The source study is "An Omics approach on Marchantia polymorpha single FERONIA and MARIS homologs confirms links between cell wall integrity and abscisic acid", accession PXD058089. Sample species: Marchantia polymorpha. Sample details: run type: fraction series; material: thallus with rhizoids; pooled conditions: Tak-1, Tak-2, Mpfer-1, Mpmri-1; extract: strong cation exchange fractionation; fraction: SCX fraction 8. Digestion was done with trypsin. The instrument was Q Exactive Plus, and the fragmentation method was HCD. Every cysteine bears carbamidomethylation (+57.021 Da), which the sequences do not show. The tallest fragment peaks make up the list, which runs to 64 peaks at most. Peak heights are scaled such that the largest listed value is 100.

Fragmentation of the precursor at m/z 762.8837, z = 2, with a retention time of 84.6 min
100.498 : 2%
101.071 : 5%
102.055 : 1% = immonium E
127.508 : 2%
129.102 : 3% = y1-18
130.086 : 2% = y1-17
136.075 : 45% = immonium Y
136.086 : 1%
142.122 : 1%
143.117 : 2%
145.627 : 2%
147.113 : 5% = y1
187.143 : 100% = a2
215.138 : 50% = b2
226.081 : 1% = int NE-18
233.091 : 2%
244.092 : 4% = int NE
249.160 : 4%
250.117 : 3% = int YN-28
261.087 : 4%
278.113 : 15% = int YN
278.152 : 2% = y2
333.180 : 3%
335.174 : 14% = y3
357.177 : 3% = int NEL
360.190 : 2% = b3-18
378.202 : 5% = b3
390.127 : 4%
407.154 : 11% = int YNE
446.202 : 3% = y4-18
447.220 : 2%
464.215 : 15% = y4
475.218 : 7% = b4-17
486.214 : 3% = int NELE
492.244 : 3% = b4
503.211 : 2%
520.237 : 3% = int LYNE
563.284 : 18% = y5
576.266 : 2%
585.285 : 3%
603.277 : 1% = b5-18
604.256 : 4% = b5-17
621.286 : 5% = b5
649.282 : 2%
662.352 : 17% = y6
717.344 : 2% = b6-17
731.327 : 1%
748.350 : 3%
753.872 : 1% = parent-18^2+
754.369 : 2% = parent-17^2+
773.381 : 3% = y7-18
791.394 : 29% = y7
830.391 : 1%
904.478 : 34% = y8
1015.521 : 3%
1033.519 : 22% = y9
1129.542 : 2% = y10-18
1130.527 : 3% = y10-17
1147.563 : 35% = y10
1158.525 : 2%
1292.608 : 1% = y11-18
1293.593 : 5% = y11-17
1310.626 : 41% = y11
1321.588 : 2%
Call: TLYNELEVVEGMK
Probability correct: 99%
Calculated monoisotopic mass: 1523.7541 Da | Precursor mass error: -0.9 ppm | Observed mass: 1523.753 Da